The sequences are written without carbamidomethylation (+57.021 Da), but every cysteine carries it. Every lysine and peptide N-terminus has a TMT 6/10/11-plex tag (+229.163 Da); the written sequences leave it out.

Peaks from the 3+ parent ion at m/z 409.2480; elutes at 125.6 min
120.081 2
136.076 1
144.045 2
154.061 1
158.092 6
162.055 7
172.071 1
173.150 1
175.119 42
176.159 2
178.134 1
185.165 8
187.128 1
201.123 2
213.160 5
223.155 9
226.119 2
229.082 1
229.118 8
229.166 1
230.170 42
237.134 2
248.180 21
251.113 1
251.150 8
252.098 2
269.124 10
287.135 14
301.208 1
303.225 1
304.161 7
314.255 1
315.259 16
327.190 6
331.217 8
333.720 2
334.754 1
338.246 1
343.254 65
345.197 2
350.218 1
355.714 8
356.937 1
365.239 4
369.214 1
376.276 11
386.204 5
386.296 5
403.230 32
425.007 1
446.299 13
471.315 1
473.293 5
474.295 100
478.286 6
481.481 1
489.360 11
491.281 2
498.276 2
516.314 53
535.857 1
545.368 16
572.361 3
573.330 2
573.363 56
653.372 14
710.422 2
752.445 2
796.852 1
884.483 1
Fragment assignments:
m/z 175.119: y1
m/z 304.161: y2
m/z 403.230: y3
m/z 516.314: y4
m/z 653.372: y5
m/z 327.190: y5^2+
m/z 752.445: y6
m/z 343.254: b1
m/z 474.295: b2
m/z 573.363: b3
m/z 710.422: b4
m/z 355.714: b4^2+
m/z 158.092: y1-NH3
m/z 287.135: y2-NH3
m/z 386.204: y3-NH3
m/z 315.259: a1
m/z 446.299: a2
m/z 545.368: a3
m/z 185.165: LV-CO internal
m/z 201.123: VE-CO internal
m/z 213.160: LV internal
m/z 223.155: HL-CO internal
m/z 229.118: VE internal
m/z 237.134: VH internal
m/z 251.150: HL internal
m/z 350.218: VHL internal
m/z 230.170: cleaved tag
Ranked matches:
- LMVHLVER | 99%
Theoretical neutral mass: 1224.7216 Da; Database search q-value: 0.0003; Precursor neutral mass: 1224.722 Da

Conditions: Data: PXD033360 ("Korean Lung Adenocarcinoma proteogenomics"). The sample originates from Homo sapiens. Conditions of this sample: material: lung tissue; clinical group: never-smoker lung adenocarcinoma without EGFR or ALK alteration; extract: tryptic peptides, high-pH reversed-phase fraction, global proteome; fraction: 19. The proteins were cleaved with trypsin. Instrument: Q Exactive, HCD.